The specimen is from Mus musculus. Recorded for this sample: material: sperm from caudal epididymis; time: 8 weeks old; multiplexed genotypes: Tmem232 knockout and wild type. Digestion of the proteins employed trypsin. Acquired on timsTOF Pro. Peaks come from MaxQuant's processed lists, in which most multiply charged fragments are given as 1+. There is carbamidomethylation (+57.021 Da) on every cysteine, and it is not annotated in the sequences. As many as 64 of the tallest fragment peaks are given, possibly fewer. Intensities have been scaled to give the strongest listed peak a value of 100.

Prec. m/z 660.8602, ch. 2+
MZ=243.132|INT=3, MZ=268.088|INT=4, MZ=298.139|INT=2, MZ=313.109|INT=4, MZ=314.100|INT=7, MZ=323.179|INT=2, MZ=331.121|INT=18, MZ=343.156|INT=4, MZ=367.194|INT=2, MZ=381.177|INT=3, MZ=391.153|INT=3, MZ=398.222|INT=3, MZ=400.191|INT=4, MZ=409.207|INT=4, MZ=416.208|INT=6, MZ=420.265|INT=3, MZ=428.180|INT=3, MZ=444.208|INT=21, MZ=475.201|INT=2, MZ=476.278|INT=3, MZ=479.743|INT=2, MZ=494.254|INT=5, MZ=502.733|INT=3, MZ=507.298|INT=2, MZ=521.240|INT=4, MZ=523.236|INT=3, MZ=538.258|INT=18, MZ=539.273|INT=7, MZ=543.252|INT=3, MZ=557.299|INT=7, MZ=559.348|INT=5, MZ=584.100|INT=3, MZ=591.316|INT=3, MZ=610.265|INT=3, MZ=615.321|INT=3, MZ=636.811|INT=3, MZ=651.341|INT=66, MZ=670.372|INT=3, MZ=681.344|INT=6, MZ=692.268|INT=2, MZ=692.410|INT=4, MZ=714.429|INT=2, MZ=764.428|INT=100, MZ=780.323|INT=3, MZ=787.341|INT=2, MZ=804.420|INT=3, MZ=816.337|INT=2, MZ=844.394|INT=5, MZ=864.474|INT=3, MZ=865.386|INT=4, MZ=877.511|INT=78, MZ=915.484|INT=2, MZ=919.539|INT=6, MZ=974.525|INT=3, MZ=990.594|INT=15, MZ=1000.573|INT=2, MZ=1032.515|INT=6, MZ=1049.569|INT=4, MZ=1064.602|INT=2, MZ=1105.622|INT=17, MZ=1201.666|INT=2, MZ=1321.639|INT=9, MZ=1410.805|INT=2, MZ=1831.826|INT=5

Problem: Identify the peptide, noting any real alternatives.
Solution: TNDLLLLESFR [near certain]

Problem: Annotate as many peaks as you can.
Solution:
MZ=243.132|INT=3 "int. LE", MZ=268.088|INT=4 "n/a", MZ=298.139|INT=2 "n/a", MZ=313.109|INT=4 "b3-H2O", MZ=314.100|INT=7 "b3-NH3", MZ=323.179|INT=2 "n/a", MZ=331.121|INT=18 "b3", MZ=343.156|INT=4 "n/a", MZ=367.194|INT=2 "n/a", MZ=381.177|INT=3 "n/a", MZ=391.153|INT=3 "n/a", MZ=398.222|INT=3 "n/a", MZ=400.191|INT=4 "n/a", MZ=409.207|INT=4 "n/a", MZ=416.208|INT=6 "n/a", MZ=420.265|INT=3 "n/a", MZ=428.180|INT=3 "n/a", MZ=444.208|INT=21 "b4", MZ=475.201|INT=2 "n/a", MZ=476.278|INT=3 "n/a", MZ=479.743|INT=2 "n/a", MZ=494.254|INT=5 "n/a", MZ=502.733|INT=3 "n/a", MZ=507.298|INT=2 "n/a", MZ=521.240|INT=4 "y4-NH3", MZ=523.236|INT=3 "n/a", MZ=538.258|INT=18 "y4", MZ=539.273|INT=7 "b5-H2O", MZ=543.252|INT=3 "n/a", MZ=557.299|INT=7 "b5", MZ=559.348|INT=5 "n/a", MZ=584.100|INT=3 "n/a", MZ=591.316|INT=3 "n/a", MZ=610.265|INT=3 "n/a", MZ=615.321|INT=3 "n/a", MZ=636.811|INT=3 "n/a", MZ=651.341|INT=66 "y5", MZ=670.372|INT=3 "b6", MZ=681.344|INT=6 "n/a", MZ=692.268|INT=2 "n/a", MZ=692.410|INT=4 "n/a", MZ=714.429|INT=2 "n/a", MZ=764.428|INT=100 "y6", MZ=780.323|INT=3 "n/a", MZ=787.341|INT=2 "n/a", MZ=804.420|INT=3 "n/a", MZ=816.337|INT=2 "n/a", MZ=844.394|INT=5 "n/a", MZ=864.474|INT=3 "n/a", MZ=865.386|INT=4 "n/a", MZ=877.511|INT=78 "y7", MZ=915.484|INT=2 "n/a", MZ=919.539|INT=6 "n/a", MZ=974.525|INT=3 "n/a", MZ=990.594|INT=15 "y8", MZ=1000.573|INT=2 "n/a", MZ=1032.515|INT=6 "n/a", MZ=1049.569|INT=4 "n/a", MZ=1064.602|INT=2 "n/a", MZ=1105.622|INT=17 "y9", MZ=1201.666|INT=2 "y10-H2O", MZ=1321.639|INT=9 "n/a", MZ=1410.805|INT=2 "n/a", MZ=1831.826|INT=5 "n/a"

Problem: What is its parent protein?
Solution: Coiled-coil domain-containing protein 63 (Ccdc63, Q8CDV6), residues 451 to 461.

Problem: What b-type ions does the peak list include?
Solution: b3, b4, b5 and b6.

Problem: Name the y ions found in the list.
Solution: y4, y5, y6, y7, y8 and y9.

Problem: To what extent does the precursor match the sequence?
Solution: We calculate m/z 660.8615, so the error is -2.0 ppm.